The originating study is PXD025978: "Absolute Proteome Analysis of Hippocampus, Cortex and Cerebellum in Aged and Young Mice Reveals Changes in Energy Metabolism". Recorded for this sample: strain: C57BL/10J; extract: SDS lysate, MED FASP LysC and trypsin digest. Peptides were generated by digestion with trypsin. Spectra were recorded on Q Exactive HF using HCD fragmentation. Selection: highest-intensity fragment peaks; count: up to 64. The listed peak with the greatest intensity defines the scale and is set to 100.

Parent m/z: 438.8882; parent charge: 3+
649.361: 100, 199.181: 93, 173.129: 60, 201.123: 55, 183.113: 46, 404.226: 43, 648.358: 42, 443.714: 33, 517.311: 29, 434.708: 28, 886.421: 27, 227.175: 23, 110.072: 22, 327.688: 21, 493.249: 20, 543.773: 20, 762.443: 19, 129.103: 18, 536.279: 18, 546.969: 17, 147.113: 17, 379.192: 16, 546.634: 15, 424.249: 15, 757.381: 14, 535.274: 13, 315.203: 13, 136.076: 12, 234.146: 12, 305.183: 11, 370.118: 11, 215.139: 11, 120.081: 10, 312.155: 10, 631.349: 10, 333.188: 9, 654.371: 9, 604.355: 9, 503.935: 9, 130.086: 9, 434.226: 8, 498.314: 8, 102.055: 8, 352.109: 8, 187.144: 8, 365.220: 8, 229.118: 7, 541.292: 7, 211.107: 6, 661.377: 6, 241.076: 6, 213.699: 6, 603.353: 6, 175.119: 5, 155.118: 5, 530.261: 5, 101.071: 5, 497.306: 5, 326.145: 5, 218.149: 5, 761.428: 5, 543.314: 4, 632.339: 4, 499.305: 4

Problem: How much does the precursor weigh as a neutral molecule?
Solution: Computed: 1313.643 Da. Method: (m/z − 1.00728) × 3.

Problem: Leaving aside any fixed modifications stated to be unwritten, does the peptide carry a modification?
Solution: Negative.

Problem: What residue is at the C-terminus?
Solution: R, that is, arginine.

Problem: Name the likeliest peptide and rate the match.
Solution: EVTVECHIAGTR (99%)

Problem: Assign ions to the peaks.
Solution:
102.055	a1+
110.072	imm(H)
175.119	y1+
201.123	a2+
211.107	b2-H2O+
229.118	b2+
312.155	b3-H2O+
327.688	y6++
333.188	y3+
352.109	internal ECH-H2O
370.118	internal ECH
379.192	y7++
404.226	y4+
434.708	y8-H2O++
443.714	y8++
493.249	y9++
517.311	y5+
543.773	y10++
654.371	y6+
757.381	y7+
886.421	y8+